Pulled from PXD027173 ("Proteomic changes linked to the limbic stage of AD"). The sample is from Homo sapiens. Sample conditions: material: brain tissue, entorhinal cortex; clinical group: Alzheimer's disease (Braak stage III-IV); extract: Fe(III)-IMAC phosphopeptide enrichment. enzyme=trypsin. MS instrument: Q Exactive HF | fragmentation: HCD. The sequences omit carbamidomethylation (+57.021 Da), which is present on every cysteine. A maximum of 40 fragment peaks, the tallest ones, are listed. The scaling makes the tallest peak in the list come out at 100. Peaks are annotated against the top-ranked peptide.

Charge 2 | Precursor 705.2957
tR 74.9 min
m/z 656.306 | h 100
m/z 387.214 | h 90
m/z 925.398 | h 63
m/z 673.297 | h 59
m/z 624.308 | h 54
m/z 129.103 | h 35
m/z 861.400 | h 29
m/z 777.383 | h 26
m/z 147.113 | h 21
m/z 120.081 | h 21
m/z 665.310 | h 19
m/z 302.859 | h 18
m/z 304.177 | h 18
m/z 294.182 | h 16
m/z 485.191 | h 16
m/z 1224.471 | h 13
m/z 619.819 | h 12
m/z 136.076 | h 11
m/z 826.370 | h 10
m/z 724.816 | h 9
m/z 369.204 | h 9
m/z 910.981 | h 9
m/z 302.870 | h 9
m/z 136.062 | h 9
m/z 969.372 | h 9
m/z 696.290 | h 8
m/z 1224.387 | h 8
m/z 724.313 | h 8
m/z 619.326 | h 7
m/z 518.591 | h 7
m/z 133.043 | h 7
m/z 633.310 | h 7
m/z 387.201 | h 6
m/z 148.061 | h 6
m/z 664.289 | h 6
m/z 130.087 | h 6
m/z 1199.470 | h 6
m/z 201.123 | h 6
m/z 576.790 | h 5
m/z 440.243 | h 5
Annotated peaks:
147.113,y1 +K
294.182,y2 +F
925.398,y7
304.177,b2 +RF
485.191,b3 +T[+79.9663]
969.372,b7
129.103,y1-H2O
130.087,y1-NH3
861.400,y7-CH4SO
387.214,b3-H3PO4
656.306,precursor-H3PO4++
673.297,precursor-CH4SO++
696.290,precursor-H2O++
120.081,immonium F
Rank 1: RFT[+79.9663]PEEEM[+15.9949]FK (confident, 99%)
Formula: C59H89N14O22PS
Calculated monoisotopic mass: 1408.5734 Da
Matched intensity: 63%
Backbone bonds with an ion: 5 of 9
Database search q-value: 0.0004
From protein: Ankyrin-2 (ANK2, Q01484)
Position in protein: 2581-2590
Taxon: Homo sapiens
Measured neutral mass: 1408.577 Da